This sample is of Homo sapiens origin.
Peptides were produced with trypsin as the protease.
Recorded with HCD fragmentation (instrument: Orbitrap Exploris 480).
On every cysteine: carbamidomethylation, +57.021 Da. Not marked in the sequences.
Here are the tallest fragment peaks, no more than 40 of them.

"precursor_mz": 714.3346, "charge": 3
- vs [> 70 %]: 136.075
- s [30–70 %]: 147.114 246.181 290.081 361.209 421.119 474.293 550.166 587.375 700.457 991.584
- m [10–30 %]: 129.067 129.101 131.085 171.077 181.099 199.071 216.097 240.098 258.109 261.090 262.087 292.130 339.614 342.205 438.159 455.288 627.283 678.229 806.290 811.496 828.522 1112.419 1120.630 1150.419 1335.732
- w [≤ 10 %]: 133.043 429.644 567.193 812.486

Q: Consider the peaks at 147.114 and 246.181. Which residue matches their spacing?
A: The difference is 99.067, which corresponds to valine (V), residue mass 99.068.

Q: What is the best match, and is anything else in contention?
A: CEMEQQSQEYQILLDVK
Confidence in the match: very high
Competing matches: n/a

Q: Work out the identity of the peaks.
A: 129.101 -> y1-H2O+, 133.043 -> a1+, 136.075 -> Y immonium, 147.114 -> y1+, 216.097 -> internal QS, 240.098 -> internal EQ-H2O, 246.181 -> y2+, 258.109 -> internal EQ, 261.090 -> internal EM, 262.087 -> a2+, 290.081 -> b2+, 292.130 -> internal YQ, 342.205 -> internal LLD, 361.209 -> y3+, 421.119 -> b3+, 455.288 -> internal ILLD, 474.293 -> y4+, 550.166 -> b4+, 587.375 -> y5+, 678.229 -> b5+, 700.457 -> y6+, 806.290 -> b6+, 811.496 -> y7-NH3+, 828.522 -> y7+, 991.584 -> y8+, 1120.630 -> y9+, 1150.419 -> b9+, 1335.732 -> y11+

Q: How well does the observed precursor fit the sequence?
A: The error is +0.1 ppm, given a calculated m/z of 714.3345.